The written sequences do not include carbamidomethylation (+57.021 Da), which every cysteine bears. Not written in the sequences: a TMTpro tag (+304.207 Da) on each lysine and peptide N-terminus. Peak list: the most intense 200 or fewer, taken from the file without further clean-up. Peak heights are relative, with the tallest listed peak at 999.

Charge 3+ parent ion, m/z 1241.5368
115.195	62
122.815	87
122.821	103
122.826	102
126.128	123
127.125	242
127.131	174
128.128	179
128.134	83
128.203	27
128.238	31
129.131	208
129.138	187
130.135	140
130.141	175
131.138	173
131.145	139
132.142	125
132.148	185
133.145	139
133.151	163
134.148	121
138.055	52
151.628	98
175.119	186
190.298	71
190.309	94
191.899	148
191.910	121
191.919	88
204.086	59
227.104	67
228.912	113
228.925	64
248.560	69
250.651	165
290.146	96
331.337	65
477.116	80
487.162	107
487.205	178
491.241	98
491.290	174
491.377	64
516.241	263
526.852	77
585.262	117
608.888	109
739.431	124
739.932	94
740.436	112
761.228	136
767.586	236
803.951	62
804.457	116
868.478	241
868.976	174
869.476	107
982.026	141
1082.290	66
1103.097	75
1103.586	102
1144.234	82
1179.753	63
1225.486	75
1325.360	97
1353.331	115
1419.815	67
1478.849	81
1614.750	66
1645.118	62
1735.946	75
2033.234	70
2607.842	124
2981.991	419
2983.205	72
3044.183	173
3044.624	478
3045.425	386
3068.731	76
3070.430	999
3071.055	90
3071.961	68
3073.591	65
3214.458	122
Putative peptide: KTTLYFDEEPELEMES[+79.9663]LT[+79.9663]DS[+79.9663]PEDR
Confidence: fair, 80%
Other contenders: n/a
Labelled peaks: 175.119 y1 | 290.146 y2 | 516.241 y4 | 526.852 b4^2+ | 739.431 b7^2+ | 803.951 b8^2+ | 1735.946 b9 | 868.478 b9^2+ | 585.262 y5-H3PO4 | 126.128 reporter ion | 127.125 reporter ion | 127.131 reporter ion | 128.128 reporter ion | 128.134 reporter ion | 129.131 reporter ion | 129.138 reporter ion | 130.135 reporter ion | 130.141 reporter ion | 131.138 reporter ion | 131.145 reporter ion | 132.142 reporter ion | 132.148 reporter ion | 133.145 reporter ion | 133.151 reporter ion | 134.148 reporter ion | 739.932 b7^2+ isotope | 740.436 b7^2+ 2nd isotope | 804.457 b8^2+ isotope | 868.976 b9^2+ isotope | 869.476 b9^2+ 2nd isotope

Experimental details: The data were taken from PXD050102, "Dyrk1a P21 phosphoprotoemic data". Sampled organism(s): Mus musculus. Sample details: material: whole brain; time: postnatal day 21; extract: phosphopeptide immunoaffinity enrichment. Proteolysis: trypsin. These are HCD spectra acquired on Orbitrap Fusion.